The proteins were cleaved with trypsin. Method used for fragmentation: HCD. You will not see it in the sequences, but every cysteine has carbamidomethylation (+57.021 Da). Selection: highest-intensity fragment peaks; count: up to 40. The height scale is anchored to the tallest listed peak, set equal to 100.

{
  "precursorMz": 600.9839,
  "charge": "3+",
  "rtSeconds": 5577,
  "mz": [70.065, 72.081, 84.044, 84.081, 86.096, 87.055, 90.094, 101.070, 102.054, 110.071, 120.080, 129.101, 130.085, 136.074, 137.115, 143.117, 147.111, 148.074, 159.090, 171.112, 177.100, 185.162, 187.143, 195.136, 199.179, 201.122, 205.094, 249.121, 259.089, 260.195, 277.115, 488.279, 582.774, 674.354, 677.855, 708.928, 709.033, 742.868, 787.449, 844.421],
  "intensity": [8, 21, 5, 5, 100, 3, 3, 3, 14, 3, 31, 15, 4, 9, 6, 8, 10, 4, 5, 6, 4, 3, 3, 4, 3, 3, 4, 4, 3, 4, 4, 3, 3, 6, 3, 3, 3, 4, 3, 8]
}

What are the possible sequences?
LGFEEFKYLWNNIK
How sure: almost certain, 99%

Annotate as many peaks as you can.
84.044 = imm E-H2O; 84.081 = imm K-NH3; 86.096 = imm L/I; 87.055 = imm N; 102.054 = imm E; 120.080 = imm F; 129.101 = y1-H2O; 130.085 = y1-NH3; 136.074 = imm Y; 143.117 = a2; 147.111 = y1; 159.090 = imm W; 171.112 = b2; 177.100 = internal-GF-CO; 205.094 = internal-GF; 249.121 = internal-FE-CO; 259.089 = internal-EE; 260.195 = y2; 277.115 = internal-FE; 488.279 = y4; 674.354 = y5; 677.855 = y10 2+; 844.421 = y13 2+

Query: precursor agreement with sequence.
Taking 600.9822 as the calculated m/z, the error equals +2.9 ppm.

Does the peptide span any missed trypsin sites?
1, C-terminal to K7.